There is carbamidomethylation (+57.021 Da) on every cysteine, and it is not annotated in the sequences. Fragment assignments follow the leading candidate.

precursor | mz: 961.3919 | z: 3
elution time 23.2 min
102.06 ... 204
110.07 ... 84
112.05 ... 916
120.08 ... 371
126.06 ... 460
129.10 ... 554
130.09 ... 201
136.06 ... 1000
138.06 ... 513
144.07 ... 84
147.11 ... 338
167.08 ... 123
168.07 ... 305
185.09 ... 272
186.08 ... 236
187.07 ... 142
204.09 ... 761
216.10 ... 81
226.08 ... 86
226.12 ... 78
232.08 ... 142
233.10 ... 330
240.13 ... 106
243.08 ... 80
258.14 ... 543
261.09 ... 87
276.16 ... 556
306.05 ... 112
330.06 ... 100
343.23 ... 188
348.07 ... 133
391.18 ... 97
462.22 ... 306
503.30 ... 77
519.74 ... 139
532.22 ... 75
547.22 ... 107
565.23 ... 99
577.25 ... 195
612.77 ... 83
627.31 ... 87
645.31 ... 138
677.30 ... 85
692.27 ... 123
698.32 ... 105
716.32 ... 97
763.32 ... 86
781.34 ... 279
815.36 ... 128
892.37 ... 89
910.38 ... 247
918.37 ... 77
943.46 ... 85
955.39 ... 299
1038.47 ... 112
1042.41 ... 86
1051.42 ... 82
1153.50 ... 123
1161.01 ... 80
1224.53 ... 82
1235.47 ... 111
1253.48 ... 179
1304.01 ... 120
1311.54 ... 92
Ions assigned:
y1	147.11
y2	276.16
y3	391.18
y4	462.22
y5	577.25
y7	781.34
y8	910.38
y9	1038.47
y9(2+)	519.74
y10	1153.50
y11	1224.53
y11(2+)	612.77
y12(2+)	677.30
y14(2+)	815.36
y19(2+)	1161.01
y22(2+)	1311.54
y23(3+)	918.37
b2	261.09
b10	1253.48
b17(2+)	1051.42
b22(2+)	1304.01
y1-H2O	129.10
y1-NH3	130.09
y2-H2O	258.14
y7-H2O	763.32
y8-H2O	892.37
b2-H2O	243.08
b10-H2O	1235.47
b11-NH3(2+)	692.27
b17-H2O(2+)	1042.41
a1	102.06
a2	233.10
p-H2O(3+)	955.39
internal GE	187.07
imm F	120.08
Peptide call: EMGEDYREQDFEEADKEGFDADEK, 99%
Mods: none
Chemical formula: C120H172N30O51S
Bonds covered: 15 of 23
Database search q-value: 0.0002
Protein match: Large subunit GTPase 1 (LSG1, P53145)
Protein positions: 277-300
Species: Saccharomyces cerevisiae

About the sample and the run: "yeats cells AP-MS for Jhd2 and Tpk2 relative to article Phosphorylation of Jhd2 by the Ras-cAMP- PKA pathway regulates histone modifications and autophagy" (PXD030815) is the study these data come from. The sample was sourced from Saccharomyces cerevisiae. The sample: material: affinity-purified protein complexes from cell lysate; medium: YPD rich medium; time: grown to OD600 1.0; extract: anti-FLAG or IgG bead affinity purification, on-bead trypsin digest. Proteins were cut into peptides with trypsin. Spectra were acquired by HCD fragmentation; the instrument was Q Exactive HF.